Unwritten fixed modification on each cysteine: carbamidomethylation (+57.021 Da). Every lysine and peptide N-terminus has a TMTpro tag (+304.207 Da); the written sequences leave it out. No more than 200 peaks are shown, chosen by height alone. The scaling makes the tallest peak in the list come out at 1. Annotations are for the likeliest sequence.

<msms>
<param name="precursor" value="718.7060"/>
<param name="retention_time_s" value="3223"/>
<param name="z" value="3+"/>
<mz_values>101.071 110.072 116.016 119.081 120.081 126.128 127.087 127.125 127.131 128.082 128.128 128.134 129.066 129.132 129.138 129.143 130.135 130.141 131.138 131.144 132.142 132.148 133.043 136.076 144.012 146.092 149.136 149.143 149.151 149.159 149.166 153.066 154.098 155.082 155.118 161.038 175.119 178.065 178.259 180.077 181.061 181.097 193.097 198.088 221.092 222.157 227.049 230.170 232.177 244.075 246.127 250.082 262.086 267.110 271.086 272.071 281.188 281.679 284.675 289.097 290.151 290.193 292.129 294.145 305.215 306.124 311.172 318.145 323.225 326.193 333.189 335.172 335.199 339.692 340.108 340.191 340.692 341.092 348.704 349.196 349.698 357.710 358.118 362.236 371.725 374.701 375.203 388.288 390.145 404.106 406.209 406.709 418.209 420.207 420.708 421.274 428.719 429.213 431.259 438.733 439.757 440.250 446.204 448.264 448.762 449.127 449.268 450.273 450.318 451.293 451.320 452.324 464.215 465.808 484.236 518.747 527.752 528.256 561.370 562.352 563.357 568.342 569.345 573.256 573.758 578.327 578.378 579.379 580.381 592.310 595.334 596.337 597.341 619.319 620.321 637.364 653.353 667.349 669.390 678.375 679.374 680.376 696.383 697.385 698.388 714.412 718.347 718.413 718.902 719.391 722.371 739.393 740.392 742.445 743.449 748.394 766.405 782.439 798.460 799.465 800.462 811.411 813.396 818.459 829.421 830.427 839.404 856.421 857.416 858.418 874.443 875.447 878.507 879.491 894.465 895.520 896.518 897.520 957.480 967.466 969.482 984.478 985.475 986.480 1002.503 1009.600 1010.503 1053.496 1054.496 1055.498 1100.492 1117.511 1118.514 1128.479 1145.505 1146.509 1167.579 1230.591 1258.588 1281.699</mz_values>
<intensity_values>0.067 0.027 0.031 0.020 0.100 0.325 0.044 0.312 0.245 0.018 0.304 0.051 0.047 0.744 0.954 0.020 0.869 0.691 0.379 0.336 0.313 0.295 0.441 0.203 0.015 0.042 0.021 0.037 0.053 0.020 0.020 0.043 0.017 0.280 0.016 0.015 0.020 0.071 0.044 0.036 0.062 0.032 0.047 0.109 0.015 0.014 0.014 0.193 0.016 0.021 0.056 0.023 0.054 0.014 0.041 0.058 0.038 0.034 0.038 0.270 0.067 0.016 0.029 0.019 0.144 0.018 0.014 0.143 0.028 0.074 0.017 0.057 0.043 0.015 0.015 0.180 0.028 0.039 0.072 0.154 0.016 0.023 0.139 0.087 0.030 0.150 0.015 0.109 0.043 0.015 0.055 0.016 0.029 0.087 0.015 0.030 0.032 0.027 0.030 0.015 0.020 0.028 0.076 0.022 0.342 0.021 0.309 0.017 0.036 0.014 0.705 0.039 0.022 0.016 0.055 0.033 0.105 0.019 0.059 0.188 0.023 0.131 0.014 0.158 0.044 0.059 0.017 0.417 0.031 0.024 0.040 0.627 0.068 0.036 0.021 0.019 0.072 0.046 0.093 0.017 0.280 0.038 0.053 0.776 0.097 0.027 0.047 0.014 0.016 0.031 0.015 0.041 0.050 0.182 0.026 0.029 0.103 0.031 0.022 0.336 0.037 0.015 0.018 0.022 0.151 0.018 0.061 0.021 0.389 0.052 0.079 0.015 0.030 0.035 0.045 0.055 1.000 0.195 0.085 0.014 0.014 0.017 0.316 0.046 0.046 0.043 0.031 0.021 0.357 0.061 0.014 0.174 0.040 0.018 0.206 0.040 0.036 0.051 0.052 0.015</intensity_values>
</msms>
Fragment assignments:
451.320  y1
579.379  y2
290.193  y2^2
742.445  y3
371.725  y3^2
799.465  y4
896.518  y5
448.762  y5^2
1009.600  y6
362.236  b1
596.337  b3
697.385  b4
857.416  b5
985.475  b6
1145.505  b7
1258.588  b8
561.370  y2-18
562.352  y2-17
281.679  y2-17^2
782.439  y4-17
879.491  y5-17
440.250  y5-17^2
431.259  b2-18
578.327  b3-18
679.374  b4-18
839.404  b5-18
967.466  b6-18
1128.479  b7-17
421.274  a2
568.342  a3
669.390  a4
829.421  a5
957.480  a6
1117.511  a7
1230.591  a8
127.087  int. PG-28
155.082  int. PG
193.097  int. GY-28
221.092  int. GY
244.075  int. TC-18
262.086  int. TC
289.097  int. CQ
292.129  int. YQ
318.145  int. PGY
390.145  int. TCQ
446.204  int. PGYQ
449.127  int. CQC
101.071  Q immonium
120.081  F immonium
133.043  C(cam) immonium
136.076  Y immonium
305.215  whole tag
126.128  tag reporter
127.125  tag reporter
127.131  tag reporter
128.128  tag reporter
128.134  tag reporter
129.132  tag reporter
129.138  tag reporter
129.143  tag reporter
130.135  tag reporter
130.141  tag reporter
131.138  tag reporter
131.144  tag reporter
132.142  tag reporter
132.148  tag reporter
449.268  y5^2 13C
452.324  y1 13C
563.357  y2-17 13C
569.345  a3 13C
580.381  y2 13C
597.341  b3 13C
680.376  b4-18 13C
698.388  b4 13C
743.449  y3 13C
800.462  y4 13C
830.427  a5 13C
858.418  b5 13C
897.520  y5 13C
986.480  b6 13C
1118.514  a7 13C
1146.509  b7 13C
Peptide call: GSFTCQCLPGYQK, probability 99%
Mods: only the fixed ones | Precursor mass error: +3.1 ppm

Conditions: This one is from Mus musculus. Sample details: material: heart. Digested with trypsin. Which instrument and fragmentation? Orbitrap Fusion Lumos and HCD.